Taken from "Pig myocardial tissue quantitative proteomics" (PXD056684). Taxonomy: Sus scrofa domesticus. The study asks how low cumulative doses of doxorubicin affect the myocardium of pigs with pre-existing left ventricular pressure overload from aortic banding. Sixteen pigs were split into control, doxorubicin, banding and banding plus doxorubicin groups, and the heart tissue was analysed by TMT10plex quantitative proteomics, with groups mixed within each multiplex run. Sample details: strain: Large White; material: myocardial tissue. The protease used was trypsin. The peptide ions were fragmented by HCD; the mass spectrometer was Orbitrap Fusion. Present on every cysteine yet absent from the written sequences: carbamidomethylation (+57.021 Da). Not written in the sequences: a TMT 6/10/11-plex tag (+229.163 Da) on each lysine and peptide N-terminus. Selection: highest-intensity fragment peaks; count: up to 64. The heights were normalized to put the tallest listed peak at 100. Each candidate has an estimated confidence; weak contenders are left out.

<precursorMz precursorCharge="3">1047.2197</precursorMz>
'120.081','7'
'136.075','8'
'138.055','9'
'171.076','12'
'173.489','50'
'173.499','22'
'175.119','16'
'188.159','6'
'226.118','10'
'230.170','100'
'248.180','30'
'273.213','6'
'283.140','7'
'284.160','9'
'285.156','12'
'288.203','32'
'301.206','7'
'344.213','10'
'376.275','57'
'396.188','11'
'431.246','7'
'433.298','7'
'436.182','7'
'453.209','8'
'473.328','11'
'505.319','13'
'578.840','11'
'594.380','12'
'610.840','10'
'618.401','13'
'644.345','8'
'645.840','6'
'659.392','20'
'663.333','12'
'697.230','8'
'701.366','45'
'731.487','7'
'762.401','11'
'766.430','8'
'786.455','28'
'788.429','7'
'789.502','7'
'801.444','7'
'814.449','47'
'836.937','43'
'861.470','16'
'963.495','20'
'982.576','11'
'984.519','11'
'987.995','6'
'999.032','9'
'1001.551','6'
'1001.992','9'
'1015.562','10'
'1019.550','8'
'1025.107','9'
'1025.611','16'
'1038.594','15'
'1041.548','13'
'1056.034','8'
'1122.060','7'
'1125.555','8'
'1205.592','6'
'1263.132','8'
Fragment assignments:
m/z 230.170: intact tag
m/z 376.275: y1
m/z 836.937: b13(2+)
m/z 861.470: b6
m/z 1038.594: y7
m/z 1041.548: precursor-NH3(3+)
m/z 505.319: y2
m/z 618.401: y3
m/z 663.333: b4
m/z 762.401: b5
m/z 344.213: b1
m/z 1001.992: b17(2+)
m/z 136.075: imm(Y)
m/z 431.246: b2
m/z 731.487: y4
m/z 645.840: b9(2+)
Leading candidate: NSMTVVWSRPVADGGSEVSGYILEK
Est. probability: 0.99
Other contenders: none
PTMs: only the fixed ones
Theoretical neutral mass: 3138.6425 Da
Explained intensity: 35%
Precursor neutral mass: 3138.637 Da
Stretches of unproven order: M3-T4, W7-R9, P10-D13, G14-E17, S19-Y21